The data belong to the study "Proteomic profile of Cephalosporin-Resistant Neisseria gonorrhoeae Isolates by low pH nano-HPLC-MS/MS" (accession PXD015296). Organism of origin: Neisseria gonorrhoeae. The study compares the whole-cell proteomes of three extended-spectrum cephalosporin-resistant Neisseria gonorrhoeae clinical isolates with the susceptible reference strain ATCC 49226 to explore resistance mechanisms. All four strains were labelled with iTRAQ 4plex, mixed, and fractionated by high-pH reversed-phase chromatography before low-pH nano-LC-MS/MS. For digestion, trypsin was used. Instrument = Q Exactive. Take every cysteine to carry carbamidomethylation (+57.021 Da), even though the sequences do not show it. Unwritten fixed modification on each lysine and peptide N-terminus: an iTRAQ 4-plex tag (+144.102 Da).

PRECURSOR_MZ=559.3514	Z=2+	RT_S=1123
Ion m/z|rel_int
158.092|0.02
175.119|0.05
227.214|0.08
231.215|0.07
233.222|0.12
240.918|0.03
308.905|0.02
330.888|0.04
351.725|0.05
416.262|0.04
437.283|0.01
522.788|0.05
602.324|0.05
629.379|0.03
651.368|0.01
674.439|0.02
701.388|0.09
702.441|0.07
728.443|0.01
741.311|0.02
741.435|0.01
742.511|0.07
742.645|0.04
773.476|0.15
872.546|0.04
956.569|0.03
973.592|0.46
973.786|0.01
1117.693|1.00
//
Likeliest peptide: KVGEAVAR
Est. probability: 99%
Modified residues: only the fixed ones
Theoretical neutral mass: 1116.6859 Da
Precursor mass error: +2.1 ppm
Matched intensity: 58%
Order not shown by the fragments: G3-E4
Assignments:
- y1-NH3, 158.092
- y1, 175.119
- b4++, 351.725
- y4, 416.262
- y6, 602.324
- y7, 701.388
- b4, 702.441
- b5, 773.476
- b6, 872.546
- parent, 1117.693